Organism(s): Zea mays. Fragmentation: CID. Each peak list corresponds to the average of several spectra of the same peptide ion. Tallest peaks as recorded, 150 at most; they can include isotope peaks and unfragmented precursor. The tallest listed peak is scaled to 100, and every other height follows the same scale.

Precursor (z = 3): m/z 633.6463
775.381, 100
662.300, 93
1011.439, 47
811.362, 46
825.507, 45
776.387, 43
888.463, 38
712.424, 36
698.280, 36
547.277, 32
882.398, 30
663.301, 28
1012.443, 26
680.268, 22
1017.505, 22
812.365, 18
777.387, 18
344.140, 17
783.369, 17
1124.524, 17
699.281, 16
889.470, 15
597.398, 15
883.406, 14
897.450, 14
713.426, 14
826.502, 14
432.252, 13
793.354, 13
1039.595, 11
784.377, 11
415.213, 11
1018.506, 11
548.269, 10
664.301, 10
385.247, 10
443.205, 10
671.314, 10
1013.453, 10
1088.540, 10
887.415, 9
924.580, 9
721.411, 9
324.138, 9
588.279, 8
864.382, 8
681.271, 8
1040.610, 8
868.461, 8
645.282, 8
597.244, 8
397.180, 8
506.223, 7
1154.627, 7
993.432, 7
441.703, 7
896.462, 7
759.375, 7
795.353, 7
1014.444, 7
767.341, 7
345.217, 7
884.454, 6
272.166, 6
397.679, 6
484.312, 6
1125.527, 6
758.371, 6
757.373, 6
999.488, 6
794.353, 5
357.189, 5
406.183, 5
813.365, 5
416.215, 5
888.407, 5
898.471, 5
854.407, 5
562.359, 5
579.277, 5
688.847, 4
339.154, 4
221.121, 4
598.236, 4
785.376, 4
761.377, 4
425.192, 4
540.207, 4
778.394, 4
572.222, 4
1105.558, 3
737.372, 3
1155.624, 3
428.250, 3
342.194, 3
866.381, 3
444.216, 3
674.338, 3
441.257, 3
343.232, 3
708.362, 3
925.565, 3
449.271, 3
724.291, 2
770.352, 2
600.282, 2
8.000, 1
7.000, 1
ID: HWSEGTLAEIIDDSLGR (99%)
Molecular formula: C82H127N23O29
Explained intensity: 69%
Bond coverage: 11 of 16
Order not fixed by the main ion series: H1-W2, S3-E4, G5-T6, L15-R17
Fragment annotation: 775.381 (y(7)); 662.300 (y(6)); 1011.439 (b(9)); 811.362 (b(7)); 776.387 (y(7) 13C); 888.463 (y(8)); 698.280 (b(6)); 547.277 (y(5)); 882.398 (b(8)); 663.301 (y(6) 13C); 1012.443 (b(9) 13C); 680.268 (b(6)-H2O); 1017.505 (y(9)); 812.365 (b(7) 13C); 777.387 (y(7) 13C2); 344.140 (internal IDD); 783.369 (a(7)); 1124.524 (b(10)); 699.281 (b(6) 13C); 889.470 (y(8) 13C); 883.406 (b(8) 13C); 432.252 (y(4)); 793.354 (b(7)-H2O); 784.377 (a(7) 13C); 415.213 (internal TLAE); 1018.506 (y(9) 13C); 664.301 (y(6) 13C2); 1013.453 (b(9) 13C2); 1088.540 (y(10)); 324.138 (b(2)); 864.382 (b(8)-H2O); 681.271 (b(6)-H2O 13C); 645.282 (y(6)-NH3); 397.180 (b(7)-H2O++); 506.223 (b(9)++); 993.432 (b(9)-H2O); 441.703 (b(8)++); 1014.444 (b(9) 13C3); 345.217 (y(3)); 397.679 (b(7)-H2O++ 13C); 1125.527 (b(10) 13C); 757.373 (y(7)-H2O); 999.488 (y(9)-H2O); 794.353 (b(7)-H2O 13C); 406.183 (b(7)++); 813.365 (b(7) 13C2); 416.215 (internal TLAE 13C); 854.407 (a(8)); 785.376 (a(7) 13C2); 540.207 (b(4)); 778.394 (y(7) 13C3); 342.194 (internal IID)